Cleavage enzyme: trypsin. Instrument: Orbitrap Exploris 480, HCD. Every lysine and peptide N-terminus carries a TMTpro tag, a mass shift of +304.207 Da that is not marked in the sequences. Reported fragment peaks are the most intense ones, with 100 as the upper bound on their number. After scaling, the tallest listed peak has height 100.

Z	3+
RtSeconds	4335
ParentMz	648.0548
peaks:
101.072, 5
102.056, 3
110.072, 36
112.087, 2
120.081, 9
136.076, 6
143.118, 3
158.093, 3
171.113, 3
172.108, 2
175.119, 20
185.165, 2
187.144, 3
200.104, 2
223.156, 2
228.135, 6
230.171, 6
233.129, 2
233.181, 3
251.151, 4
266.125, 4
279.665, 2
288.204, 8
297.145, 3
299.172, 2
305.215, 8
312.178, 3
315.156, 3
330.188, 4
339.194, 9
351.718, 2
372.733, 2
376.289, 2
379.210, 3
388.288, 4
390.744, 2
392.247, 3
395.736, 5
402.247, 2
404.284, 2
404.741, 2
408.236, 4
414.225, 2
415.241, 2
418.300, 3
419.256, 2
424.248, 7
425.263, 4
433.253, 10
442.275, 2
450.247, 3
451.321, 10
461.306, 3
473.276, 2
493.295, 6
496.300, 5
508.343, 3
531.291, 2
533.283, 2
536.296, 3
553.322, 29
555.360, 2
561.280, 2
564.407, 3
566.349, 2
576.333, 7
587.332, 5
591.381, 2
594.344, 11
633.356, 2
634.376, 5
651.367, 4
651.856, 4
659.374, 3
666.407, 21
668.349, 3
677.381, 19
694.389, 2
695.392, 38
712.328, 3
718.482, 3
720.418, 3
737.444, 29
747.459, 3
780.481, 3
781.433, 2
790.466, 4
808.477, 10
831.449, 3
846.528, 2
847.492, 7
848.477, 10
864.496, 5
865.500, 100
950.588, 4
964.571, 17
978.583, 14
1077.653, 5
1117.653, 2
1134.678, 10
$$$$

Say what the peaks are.
101.072 = imm(Q); 110.072 = imm(H); 112.087 = imm(R-NH3); 143.118 = internal-IG-CO; 158.093 = y1-NH3; 171.113 = internal-IG; 172.108 = internal-QA-CO; 175.119 = y1; 200.104 = internal-QA; 223.156 = internal-HL-CO; 228.135 = internal-VQ; 251.151 = internal-HL; 266.125 = internal-GAH; 288.204 = y2; 299.172 = internal-VQA; 305.215 = whole tag; 379.210 = internal-LGAH; 392.247 = b1; 408.236 = y3-NH3; 425.263 = y3; 433.253 = y8^2+; 493.295 = b2; 496.300 = y4; 536.296 = y5-NH3; 553.322 = y5; 566.349 = a3; 576.333 = b3-H2O; 594.344 = b3; 666.407 = y6; 677.381 = b4-H2O; 695.392 = b4; 720.418 = y7-NH3; 737.444 = y7; 780.481 = a5; 790.466 = b5-H2O; 808.477 = b5; 847.492 = b6-H2O; 848.477 = y8-NH3; 865.500 = b6; 950.588 = a7; 964.571 = y9; 978.583 = b7; 1077.653 = b8; 1117.653 = y11-NH3; 1134.678 = y11

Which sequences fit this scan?
STTTIGLVQALGAHLR
Reliability: confident

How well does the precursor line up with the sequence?
The m/z calculates to 648.0517, so the error is +4.8 ppm.